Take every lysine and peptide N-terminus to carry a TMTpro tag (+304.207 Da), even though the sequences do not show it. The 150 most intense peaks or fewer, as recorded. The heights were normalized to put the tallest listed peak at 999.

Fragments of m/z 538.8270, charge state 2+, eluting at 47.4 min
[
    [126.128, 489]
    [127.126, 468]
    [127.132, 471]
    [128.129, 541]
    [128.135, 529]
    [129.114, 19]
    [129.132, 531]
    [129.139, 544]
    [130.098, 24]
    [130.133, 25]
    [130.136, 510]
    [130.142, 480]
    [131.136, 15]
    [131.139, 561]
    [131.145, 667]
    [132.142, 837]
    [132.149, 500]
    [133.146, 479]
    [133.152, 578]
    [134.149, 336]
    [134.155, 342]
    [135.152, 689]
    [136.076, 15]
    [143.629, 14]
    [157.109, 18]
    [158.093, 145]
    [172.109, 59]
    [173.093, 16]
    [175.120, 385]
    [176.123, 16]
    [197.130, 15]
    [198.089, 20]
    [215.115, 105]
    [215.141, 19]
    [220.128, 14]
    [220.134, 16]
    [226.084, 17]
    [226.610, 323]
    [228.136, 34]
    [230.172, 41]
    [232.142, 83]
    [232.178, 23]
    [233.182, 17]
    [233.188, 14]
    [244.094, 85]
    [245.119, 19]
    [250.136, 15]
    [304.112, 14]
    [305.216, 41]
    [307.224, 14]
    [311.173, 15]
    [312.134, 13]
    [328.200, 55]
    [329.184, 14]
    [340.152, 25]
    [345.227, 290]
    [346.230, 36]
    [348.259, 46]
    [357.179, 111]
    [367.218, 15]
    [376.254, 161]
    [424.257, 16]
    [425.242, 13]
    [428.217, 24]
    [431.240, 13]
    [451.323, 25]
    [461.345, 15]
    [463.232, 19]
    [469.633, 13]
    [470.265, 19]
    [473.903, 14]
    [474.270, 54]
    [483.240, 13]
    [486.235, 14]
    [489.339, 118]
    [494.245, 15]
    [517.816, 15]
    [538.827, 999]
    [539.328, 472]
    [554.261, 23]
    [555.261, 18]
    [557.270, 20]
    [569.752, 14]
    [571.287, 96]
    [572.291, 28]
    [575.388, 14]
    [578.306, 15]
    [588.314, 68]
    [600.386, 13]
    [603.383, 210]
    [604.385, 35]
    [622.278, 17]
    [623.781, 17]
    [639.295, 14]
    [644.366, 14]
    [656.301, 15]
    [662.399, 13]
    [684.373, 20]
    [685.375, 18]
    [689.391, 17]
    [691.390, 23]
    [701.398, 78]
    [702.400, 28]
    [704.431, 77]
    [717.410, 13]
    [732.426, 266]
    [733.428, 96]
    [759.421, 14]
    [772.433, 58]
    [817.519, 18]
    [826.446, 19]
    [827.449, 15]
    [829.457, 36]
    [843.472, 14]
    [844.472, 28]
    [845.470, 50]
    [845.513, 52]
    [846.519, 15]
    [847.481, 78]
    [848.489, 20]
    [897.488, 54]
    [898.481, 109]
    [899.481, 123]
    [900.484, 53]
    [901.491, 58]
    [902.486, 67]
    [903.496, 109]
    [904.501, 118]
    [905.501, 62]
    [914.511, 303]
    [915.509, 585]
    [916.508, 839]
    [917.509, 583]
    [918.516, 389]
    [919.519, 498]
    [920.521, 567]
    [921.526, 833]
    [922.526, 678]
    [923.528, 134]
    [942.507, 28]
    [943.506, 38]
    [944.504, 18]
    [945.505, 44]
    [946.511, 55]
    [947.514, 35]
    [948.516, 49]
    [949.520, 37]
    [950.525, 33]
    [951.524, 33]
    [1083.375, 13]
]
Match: ALNELGR
Chance of being right: 0.99
Alternative assignments: n/a
Modifications: only the fixed ones
Theoretical neutral mass: 1075.6310 Da
Error: +7.8 ppm
Bonds covered: 6 of 6
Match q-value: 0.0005
Measured neutral mass: 1075.639 Da
Residues the ladder does not order: none
Peak assignments: 538.83 = p^2; 132.14 = reporter ion; 135.15 = reporter ion; 131.15 = reporter ion; 133.15 = reporter ion; 131.14 = reporter ion; 129.14 = reporter ion; 128.13 = reporter ion; 129.13 = reporter ion; 128.14 = reporter ion; 130.14 = reporter ion; 132.15 = reporter ion; 126.13 = reporter ion; 130.14 = reporter ion; 133.15 = reporter ion; 539.33 = p^2 isotope; 127.13 = reporter ion; 127.13 = reporter ion; 175.12 = y1; 134.16 = reporter ion; 134.15 = reporter ion; 345.23 = y3; 732.43 = b4; 603.38 = b3; 376.25 = b1; 158.09 = y1-NH3; 489.34 = b2; 357.18 = internal LNE; 215.12 = y2-NH3; 733.43 = b4 isotope; 571.29 = y5-NH3; 232.14 = y2; 701.40 = y6; 704.43 = a4; 588.31 = y5; 328.20 = y3-NH3; 474.27 = y4; 845.51 = b5; 348.26 = a1; 305.22 = tag ion; 346.23 = y3 isotope; 604.39 = b3 isotope; 702.40 = y6 isotope; 572.29 = y5-NH3 isotope; 130.13 = reporter ion; 684.37 = y6-NH3; 129.11 = imm. R; 470.27 = internal LNEL; 157.11 = y1-H2O; 817.52 = a5; 176.12 = y1 isotope; 131.14 = reporter ion; 846.52 = b5 isotope; 461.35 = a2; 575.39 = a3

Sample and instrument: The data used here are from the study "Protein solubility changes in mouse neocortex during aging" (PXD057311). The material is from Mus musculus. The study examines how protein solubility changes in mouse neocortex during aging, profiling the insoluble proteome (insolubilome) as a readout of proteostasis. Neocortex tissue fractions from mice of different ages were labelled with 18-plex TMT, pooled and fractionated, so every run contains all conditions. Sample details: run type: fraction series; material: neocortex; fraction: basic pH fraction 64. The protein sample was treated with trypsin for digestion. Data were collected with HCD fragmentation on Orbitrap Exploris 480.